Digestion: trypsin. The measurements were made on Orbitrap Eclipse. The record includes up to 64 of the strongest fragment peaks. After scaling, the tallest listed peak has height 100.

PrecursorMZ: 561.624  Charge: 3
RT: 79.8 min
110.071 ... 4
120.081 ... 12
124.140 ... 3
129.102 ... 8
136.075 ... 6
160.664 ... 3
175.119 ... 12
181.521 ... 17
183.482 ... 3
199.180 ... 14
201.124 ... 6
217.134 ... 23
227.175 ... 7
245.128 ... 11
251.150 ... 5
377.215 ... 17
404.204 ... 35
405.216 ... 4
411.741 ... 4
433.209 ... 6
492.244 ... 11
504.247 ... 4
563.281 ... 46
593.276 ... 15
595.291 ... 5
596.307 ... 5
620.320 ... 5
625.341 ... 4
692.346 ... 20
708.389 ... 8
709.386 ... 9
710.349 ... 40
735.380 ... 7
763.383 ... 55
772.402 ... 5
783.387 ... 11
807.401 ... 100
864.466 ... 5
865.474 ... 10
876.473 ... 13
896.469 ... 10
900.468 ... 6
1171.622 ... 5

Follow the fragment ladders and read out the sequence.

The precursor has m/z 561.624 and charge 3+, which gives a neutral mass of 1681.850 Da.

Starting from water plus a proton (19.018), the y series reads from the C-terminus:
y1 175.119: +156.101 = R
y3 377.215: +202.096 = perhaps A + M, or T + T (order unknown)
y4 492.244: +115.029 = D
y5 563.281: +71.037 = A
y6 710.349: +147.068 = F
y7 807.401: +97.052 = P
Interval from the last y ion to the full peptide (MH+): 875.46 = an open gap

From the N-terminus, the b series, with one proton (1.007) as its origin:
b(n) 593.276: +592.269 = an open gap
b(n) 692.346: +99.070 = V
b(n) 763.383: +71.037 = A
b(n) 876.473: +113.090 = L/I

These singly charged ions give only part of the sequence: <gap 592.269>VALPFAD<gap 202.096>R. L = Leu or Ile.

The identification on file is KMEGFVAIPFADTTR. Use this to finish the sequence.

The gap of 592.269 is KMEGF, calculated 592.268.
The gap of 202.096 is TT, calculated 202.095.
The whole peptide comes to 1681.850 Da, against 1681.850 measured.

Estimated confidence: 99%
Explained peaks: 175.119 (y1), 377.215 (y3), 492.244 (y4), 563.281 (y5), 710.349 (y6), 807.401 (y7), 404.204 (y7^2+), 593.276 (b5), 692.346 (b6), 763.383 (b7), 876.473 (b8), 217.134 (int PF-28), 245.128 (int PF), 433.209 (int EGFV), 120.081 (immonium F)